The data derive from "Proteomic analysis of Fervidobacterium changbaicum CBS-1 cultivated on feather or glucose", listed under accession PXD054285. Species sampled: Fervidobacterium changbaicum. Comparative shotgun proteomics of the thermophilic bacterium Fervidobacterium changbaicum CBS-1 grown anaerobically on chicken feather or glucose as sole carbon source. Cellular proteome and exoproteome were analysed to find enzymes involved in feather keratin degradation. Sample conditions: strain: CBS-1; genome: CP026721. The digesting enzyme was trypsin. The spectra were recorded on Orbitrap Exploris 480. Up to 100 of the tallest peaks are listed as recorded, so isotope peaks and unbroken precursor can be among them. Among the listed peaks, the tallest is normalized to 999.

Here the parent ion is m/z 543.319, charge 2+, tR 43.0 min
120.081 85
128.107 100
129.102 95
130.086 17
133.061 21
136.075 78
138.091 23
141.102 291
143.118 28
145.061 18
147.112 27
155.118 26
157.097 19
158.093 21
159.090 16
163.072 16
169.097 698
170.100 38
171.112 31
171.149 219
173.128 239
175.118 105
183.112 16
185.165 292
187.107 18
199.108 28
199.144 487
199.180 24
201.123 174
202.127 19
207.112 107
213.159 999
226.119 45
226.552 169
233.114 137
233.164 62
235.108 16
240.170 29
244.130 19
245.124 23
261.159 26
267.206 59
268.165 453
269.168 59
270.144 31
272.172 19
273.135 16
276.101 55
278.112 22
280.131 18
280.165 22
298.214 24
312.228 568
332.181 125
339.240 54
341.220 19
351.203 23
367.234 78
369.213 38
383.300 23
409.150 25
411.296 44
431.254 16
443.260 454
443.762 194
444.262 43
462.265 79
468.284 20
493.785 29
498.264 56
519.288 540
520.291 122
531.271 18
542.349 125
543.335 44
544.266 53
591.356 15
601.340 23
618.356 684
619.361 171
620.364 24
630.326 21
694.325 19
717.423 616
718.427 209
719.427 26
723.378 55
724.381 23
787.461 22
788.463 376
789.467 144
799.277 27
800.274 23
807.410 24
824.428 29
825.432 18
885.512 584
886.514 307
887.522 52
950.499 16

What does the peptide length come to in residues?
Residue count: 11.

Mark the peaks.
175.12 is y1, 462.27 is y4, 519.29 is y5, 618.36 is y6, 717.42 is y7, 788.46 is y8, 885.51 is y9, 443.26 is y9++, 493.79 is y10++, 201.12 is b2, 369.21 is b4, 468.28 is b5, 158.09 is y1-NH3, 245.12 is y2-NH3, 183.11 is b2-H2O, 280.17 is b3-H2O, 351.20 is b4-H2O, 173.13 is a2, 341.22 is a4, 226.12 is VGS-H2O internal, 244.13 is VGS internal, 268.17 is PAV internal, 270.14 is TPA internal, 367.23 is PAVV internal, 202.13 is b2 isotope, 269.17 is PAV internal isotope, 443.76 is y9++ isotope, 444.26 is y9++ 2nd isotope, 520.29 is y5 isotope, 619.36 is y6 isotope, 620.36 is y6 2nd isotope, 718.43 is y7 isotope, 719.43 is y7 2nd isotope, 789.47 is y8 isotope, 886.51 is y9 isotope, 887.52 is y9 2nd isotope

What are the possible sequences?
VTPAVVGSISR
Reliability: 0.99

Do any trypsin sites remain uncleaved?
No missed cleavages.

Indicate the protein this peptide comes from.
NADH-quinone oxidoreductase subunit NuoF (CBS1_03035, A0ABX5QRD5), residues 599 to 609.

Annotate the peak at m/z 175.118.
That's y1 at m/z 175.118, in other words the last residue (R), charge 1+.

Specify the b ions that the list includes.
b2, b4 and b5.